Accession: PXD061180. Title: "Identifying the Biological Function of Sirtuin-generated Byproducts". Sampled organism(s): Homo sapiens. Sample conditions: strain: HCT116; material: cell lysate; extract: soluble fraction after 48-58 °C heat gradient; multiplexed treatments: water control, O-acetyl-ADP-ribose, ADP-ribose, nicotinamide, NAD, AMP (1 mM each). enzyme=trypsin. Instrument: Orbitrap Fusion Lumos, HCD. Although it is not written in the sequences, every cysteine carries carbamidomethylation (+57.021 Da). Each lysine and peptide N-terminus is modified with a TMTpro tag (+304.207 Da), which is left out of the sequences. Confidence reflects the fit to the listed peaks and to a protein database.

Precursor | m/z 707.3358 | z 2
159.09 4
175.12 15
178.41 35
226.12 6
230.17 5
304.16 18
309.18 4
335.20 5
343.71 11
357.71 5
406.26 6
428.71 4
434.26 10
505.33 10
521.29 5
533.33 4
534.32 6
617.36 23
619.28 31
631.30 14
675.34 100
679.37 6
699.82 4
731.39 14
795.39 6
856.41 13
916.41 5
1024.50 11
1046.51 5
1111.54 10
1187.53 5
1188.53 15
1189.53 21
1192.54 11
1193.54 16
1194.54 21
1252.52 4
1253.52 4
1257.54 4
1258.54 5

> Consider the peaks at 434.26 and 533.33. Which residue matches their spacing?
Gap 99.07: valine (V), residue mass 99.07.

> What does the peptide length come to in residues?
8 residues long.

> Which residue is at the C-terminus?
Residue: arginine (R).

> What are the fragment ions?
{"Imm-W": 159.09, "y1": 175.12, "y2": 304.16, "a1": 406.26, "b1": 434.26, "a2": 505.33, "b2": 533.33, "y4": 619.28, "prec-CH4SO²⁺": 675.34, "b4-CH4SO": 731.39, "b4": 795.39, "y7-CH4SO": 916.41, "b6-CH4SO": 1046.51}

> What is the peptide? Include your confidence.
EVM(ox)DWEER, probability 99%

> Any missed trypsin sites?
No.

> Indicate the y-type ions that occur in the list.
y1, y2 and y4.